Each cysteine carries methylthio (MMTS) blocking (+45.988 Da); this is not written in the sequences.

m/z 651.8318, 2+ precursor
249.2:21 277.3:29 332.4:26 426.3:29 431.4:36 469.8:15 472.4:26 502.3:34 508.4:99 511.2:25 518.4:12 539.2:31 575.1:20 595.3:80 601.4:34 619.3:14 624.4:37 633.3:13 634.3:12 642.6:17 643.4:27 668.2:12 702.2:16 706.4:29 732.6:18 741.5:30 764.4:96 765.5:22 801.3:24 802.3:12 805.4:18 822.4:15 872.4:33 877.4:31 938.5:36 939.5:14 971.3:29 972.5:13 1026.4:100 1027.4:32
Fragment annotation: y9 1026.4, y7 764.4, y10^2 595.3, y4 431.4, y5 502.3, y6 601.4, b7 872.4, y9 M+1 1027.4, y8 877.4, b4 539.2, b3 426.3, b8 971.3, b2 277.3, a4 511.2, b6 801.3, y7 M+1 765.5, a2 249.2, b5 702.2, b8 M+1 972.5, b6 M+1 802.3
Rank 1: LYCIYVAVGQK
Probability: 0.99
Modified residues: only the fixed ones | Share of listed intensity explained: 60% | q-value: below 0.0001 | From protein: ATP synthase subunit alpha (BEMITA_LOCUS592, A0A9N9ZZH8) | Location: 240-250 | Precursor neutral mass: 1301.649 Da | Stretches of unproven order: G9-K11

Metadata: The sample under study is from Bemisia tabaci. Cleaved with trypsin. Note that the instrument was LTQ Orbitrap Velos. Expect fragment mass errors of up to 0.5 m/z.